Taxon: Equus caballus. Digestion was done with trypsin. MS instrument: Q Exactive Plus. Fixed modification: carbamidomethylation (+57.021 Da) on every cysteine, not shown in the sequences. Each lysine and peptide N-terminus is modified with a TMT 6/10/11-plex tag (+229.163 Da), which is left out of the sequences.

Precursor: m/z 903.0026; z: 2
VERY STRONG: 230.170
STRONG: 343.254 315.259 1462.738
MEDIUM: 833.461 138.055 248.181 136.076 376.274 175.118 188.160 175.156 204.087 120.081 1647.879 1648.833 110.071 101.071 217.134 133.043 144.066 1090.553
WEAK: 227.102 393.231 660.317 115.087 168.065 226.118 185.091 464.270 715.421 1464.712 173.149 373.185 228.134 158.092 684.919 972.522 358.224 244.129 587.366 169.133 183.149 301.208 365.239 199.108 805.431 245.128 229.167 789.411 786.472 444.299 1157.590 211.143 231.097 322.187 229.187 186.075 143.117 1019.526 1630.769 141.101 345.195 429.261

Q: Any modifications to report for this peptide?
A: Nope.

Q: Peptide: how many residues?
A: Its length is 14 residues.

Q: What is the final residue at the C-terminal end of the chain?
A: Arginine (R).

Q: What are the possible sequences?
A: LPFQAADGQVQVFR (0.99)

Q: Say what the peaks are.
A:
- 101.071: Imm-Q
- 120.081: Imm-F
- 158.092: y1-17
- 175.118: y1
- 230.170: cleaved tag
- 315.259: a1
- 322.187: y2
- 343.254: b1
- 373.185: int(PFQ)
- 587.366: b3
- 715.421: b4
- 786.472: b5
- 833.461: y7
- 972.522: b7
- 1019.526: y9
- 1090.553: y10
- 1462.738: y13

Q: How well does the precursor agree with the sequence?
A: The calculated m/z is 902.9990, so the error is +4.0 ppm.

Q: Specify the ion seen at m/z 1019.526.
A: What appears at m/z 1019.526 is y9, namely the last 9 residues (ADGQVQVFR), charge 1+.